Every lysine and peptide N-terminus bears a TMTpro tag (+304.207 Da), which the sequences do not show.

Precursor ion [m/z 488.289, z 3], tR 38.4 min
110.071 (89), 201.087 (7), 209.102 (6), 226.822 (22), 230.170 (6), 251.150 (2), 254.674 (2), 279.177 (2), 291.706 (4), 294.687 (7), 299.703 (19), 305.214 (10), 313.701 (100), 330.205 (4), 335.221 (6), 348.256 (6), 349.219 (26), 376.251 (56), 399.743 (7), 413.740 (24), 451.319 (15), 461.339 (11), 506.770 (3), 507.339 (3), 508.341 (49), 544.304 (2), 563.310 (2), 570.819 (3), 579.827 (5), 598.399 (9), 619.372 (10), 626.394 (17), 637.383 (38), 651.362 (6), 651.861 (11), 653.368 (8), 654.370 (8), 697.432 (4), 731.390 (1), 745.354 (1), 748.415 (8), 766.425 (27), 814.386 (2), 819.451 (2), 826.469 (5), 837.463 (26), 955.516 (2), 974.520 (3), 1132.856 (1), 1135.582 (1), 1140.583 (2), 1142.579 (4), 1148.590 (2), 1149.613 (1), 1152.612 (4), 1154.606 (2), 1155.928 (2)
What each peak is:
- H immonium, 110.071
- int. AE, 201.087
- int. HA, 209.102
- int. IH, 251.150
- y2++, 254.674
- whole tag, 305.214
- b3++, 313.701
- a1, 348.256
- b4++, 349.219
- b1, 376.251
- b5++, 413.740
- y1, 451.319
- a2, 461.339
- b7++, 506.770
- y2, 508.341
- y7++, 544.304
- a3, 598.399
- y3-H2O, 619.372
- b3, 626.394
- y3, 637.383
- b4, 697.432
- y4-H2O, 748.415
- y4, 766.425
- y5-H2O, 819.451
- b5, 826.469
- y5, 837.463
- b6, 955.516
- y6, 974.520
Match: AIHAEEGK [50%] / ALHAEEGK [50%]
Mass alone cannot separate the I and L versions.

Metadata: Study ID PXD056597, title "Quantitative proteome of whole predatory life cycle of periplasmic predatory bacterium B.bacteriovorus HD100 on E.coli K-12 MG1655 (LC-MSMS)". Source species: Bdellovibrio bacteriovorus HD100. Digestion protease: trypsin. The mass spectrometer used for acquisition was Orbitrap Fusion Lumos.